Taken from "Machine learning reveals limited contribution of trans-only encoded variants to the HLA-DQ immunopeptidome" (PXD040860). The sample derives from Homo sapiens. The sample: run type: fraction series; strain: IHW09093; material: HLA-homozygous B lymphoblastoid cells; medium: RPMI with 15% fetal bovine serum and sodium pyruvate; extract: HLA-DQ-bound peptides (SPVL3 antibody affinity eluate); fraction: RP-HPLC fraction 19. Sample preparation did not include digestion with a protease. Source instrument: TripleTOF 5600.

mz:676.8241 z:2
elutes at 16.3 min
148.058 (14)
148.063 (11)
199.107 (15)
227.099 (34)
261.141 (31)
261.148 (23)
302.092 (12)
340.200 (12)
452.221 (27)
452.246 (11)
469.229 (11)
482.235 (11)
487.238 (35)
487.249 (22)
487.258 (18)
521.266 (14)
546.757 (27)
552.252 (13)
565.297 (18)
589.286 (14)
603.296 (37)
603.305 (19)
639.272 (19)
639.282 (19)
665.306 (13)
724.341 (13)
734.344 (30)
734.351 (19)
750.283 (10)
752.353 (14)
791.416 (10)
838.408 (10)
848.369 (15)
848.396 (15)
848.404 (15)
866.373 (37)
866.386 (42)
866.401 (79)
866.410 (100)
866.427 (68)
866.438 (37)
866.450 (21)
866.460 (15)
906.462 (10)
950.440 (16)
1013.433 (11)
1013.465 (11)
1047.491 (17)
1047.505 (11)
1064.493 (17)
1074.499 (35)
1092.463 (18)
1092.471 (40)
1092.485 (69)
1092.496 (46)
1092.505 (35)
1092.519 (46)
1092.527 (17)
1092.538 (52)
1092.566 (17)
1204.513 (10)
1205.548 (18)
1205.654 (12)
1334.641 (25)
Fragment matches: 148.058: y1; 261.141: y2; 302.092: b3; 452.221: internal-HSLN; 469.229: y4-H2O; 482.235: b9++; 487.238: y4; 546.757: b10++; 552.252: b5; 603.296: b11++; 639.272: b6; 639.282: y11-H2O++; 734.344: b7-H2O; 752.353: b7; 838.408: a8; 848.396: b8-H2O; 866.401: b8; 1064.493: a10; 1074.499: b10-H2O; 1092.496: b10; 1205.548: b11
Likeliest peptide: GEDIHSLNPELE
Confidence in the match: 0.99
PTMs: none
Chemical formula: C57H89N15O23
Error: +6.0 ppm
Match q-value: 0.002
Organism: Homo sapiens